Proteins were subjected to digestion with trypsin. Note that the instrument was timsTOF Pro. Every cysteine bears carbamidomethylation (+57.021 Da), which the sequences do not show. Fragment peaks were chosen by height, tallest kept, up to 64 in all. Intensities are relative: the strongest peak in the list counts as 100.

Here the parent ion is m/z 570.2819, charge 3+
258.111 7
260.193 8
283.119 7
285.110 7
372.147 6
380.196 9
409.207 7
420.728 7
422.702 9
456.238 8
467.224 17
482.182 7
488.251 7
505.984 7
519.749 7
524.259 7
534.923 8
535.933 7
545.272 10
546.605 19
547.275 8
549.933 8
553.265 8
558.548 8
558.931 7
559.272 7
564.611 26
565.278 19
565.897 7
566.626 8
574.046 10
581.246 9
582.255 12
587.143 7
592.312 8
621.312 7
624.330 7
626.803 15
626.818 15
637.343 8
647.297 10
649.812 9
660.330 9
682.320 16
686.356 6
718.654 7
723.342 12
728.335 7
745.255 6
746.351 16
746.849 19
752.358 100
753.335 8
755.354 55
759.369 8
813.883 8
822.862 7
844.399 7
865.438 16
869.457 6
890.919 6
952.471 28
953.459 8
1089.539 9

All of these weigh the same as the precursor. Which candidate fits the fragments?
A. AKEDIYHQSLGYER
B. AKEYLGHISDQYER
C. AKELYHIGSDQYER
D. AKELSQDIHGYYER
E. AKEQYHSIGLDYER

The answer is E. b and y ions with a match: 2 for A, 2 for B, 2 for C, 2 for D and 11 for E.

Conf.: 0.99
Fragment assignments: 467.224 -> y3 +YER; 582.255 -> y4 +D; 752.358 -> y6 +GL; 865.438 -> y7 +I; 952.471 -> y8 +S; 1089.539 -> y9 +H; 545.272 -> y9++; 626.803 -> y10++ +Y; 755.354 -> y12++ +EQ; 546.605 -> y13+++ +K; 844.399 -> b7; 422.702 -> b7++; 283.119 -> y4-NH3++; 682.320 -> y11-NH3++; 746.351 -> y12-H2O++; 746.849 -> y12-NH3++; 564.611 -> prec-NH3+++; 258.111 -> internal-EQ